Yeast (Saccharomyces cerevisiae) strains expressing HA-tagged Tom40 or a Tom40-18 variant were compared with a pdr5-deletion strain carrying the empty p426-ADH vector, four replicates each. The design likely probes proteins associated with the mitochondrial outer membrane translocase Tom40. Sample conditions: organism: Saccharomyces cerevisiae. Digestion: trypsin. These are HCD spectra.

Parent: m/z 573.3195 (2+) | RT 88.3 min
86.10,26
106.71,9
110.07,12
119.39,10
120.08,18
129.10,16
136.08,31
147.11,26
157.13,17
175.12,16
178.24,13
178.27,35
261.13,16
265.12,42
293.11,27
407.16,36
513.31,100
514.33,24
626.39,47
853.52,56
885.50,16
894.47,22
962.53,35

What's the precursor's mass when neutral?
Subtract 1.00728 from the m/z and multiply the result by 2: 1144.624 Da.

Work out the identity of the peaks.
y1 175.12
y4 513.31
y5 626.39
y7 853.52
b2 293.11
b3 407.16
a2 265.12
imm. L/I 86.10
imm. Y 136.08

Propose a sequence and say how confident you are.
YENLLPQLR (almost certain, 99%)

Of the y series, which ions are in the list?
y1, y4, y5 and y7.